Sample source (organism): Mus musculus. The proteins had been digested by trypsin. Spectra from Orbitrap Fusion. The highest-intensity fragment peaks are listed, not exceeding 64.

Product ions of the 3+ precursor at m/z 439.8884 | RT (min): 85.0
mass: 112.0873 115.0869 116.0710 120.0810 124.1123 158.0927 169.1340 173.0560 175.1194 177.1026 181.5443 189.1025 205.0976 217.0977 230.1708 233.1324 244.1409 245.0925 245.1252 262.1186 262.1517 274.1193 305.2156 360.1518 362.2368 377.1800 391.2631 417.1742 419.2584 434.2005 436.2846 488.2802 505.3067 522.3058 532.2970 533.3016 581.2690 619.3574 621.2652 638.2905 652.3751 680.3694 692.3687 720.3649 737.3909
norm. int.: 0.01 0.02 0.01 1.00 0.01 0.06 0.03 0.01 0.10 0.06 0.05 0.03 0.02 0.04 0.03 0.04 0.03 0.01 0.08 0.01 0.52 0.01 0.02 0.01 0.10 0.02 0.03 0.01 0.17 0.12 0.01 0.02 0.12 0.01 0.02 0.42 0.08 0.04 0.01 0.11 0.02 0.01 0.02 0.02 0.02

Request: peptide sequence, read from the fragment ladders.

In neutral form, the 3+ precursor at m/z 439.8884 has a mass of 1316.643 Da.

Beginning at water plus a proton (19.018), read the y ions from the C-terminus:
y1 175.1194: +156.1016 = R
y2 262.1517: +87.0323 = S
y3 377.1800: +115.0283 = D
y4 434.2005: +57.0205 = G
y5 581.2690: +147.0685 = F
y6 638.2905: +57.0215 = G
The whole peptide (MH+) lies 679.36 above the last y ion, matching residues not identified by this step

b ladder, read from the N-terminal end, beginning with a proton (1.007):
b1 362.2368: +361.2295 = G with the terminal +304.21
b2 419.2584: +57.0216 = G
b3 533.3016: +114.0432 = N
b4 680.3694: +147.0678 = F
b5 737.3909: +57.0215 = G

The matched peptide is [TMTpro]-GGNFGFGDSR, calculated mass 1316.643 Da.

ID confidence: 99%
Interpreted peaks: 175.1194 is y1 +R, 262.1517 is y2 +S, 377.1800 is y3 +D, 434.2005 is y4 +G, 581.2690 is y5 +F, 638.2905 is y6 +G, 362.2368 is b1 +[TMTpro]-G, 419.2584 is b2 +G, 533.3016 is b3 +N, 680.3694 is b4 +F, 737.3909 is b5 +G, 158.0927 is y1-17, 244.1409 is y2-18, 245.1252 is y2-17, 360.1518 is y3-17, 417.1742 is y4-17, 621.2652 is y6-17, 720.3649 is b5-17, 391.2631 is a2, 505.3067 is a3, 652.3751 is a4, 173.0560 is internal-GD, 177.1026 is internal-FG-28, 205.0976 is internal-FG, 262.1186 is internal-NF, 112.0873 is immonium R-17, 120.0810 is immonium F, 305.2156 is cleaved tag